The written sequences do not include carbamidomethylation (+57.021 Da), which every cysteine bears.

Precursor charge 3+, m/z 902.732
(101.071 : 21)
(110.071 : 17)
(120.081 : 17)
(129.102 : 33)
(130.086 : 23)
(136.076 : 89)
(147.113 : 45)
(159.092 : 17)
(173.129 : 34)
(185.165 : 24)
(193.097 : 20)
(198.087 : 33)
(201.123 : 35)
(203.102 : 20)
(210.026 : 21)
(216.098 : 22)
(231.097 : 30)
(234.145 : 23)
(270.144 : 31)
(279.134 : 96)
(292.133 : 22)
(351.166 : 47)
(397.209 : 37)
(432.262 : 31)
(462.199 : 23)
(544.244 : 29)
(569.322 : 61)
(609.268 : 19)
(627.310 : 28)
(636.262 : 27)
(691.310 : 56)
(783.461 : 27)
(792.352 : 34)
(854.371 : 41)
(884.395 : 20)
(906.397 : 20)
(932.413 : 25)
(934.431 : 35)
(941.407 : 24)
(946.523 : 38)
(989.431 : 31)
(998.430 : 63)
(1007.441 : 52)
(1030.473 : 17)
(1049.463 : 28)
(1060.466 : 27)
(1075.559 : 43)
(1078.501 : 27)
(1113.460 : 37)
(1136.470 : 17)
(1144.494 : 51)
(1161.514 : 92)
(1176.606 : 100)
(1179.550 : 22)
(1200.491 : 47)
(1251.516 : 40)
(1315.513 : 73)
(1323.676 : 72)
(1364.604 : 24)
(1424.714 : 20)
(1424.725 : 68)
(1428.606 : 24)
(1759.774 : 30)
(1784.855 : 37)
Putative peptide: TEQNYK[Formyl]NTATVLDSDGSYFM[Oxidation]YSK (confidence 90%)
PTMs: formylation on K6 and oxidation on M20
Monoisotopic mass: 2705.1803 Da
Matched intensity: 56%
Neutral mass: 2705.174 Da
Order not fixed by the main ion series: T1-E2, Q3-Y5, A9-V11
Labelled peaks: 1161.514: b10-H2O+ | 136.076: imm. Y | 1315.513: y11+ | 998.430: y8+ | 691.310: y5+ | 1007.441: b8+ | 1200.491: y10+ | 147.113: y1+ | 854.371: y6+ | 1251.516: y11-CH4SO+ | 397.209: y3+ | 1113.460: y9+ | 934.431: y8-CH4SO+ | 201.123: int. TV | 173.129: int. TV-CO | 792.352: b6+ | 198.087: int. NT-H2O | 129.102: y1-H2O+ | 989.431: b8-H2O+ | 231.097: b2+ | 544.244: y4+ | 627.310: y5-CH4SO+ | 1049.463: y9-CH4SO+ | 636.262: b5+ | 1060.466: b9-H2O+ | 1428.606: y12+ | 1364.604: y12-CH4SO+ | 941.407: y7+ | 130.086: y1-NH3+ | 462.199: y7-H2O++ | 234.145: y2+ | 216.098: int. NT | 101.071: imm. Q | 906.397: b7+ | 203.102: a2+ | 120.081: imm. F

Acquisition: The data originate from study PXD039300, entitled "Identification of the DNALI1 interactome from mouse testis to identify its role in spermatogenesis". Species sampled: Mus musculus. Sample conditions: material: testis; genotype: wild type; treatment: anti-DNALI1 immunoprecipitation; extract: anti-DNALI1 immunoprecipitate; method: Orbitrap Fusion HCD DDA. Digestion protease: trypsin. The peak lists were processed by MaxQuant, which moves fragments of known charge to their 1+ m/z.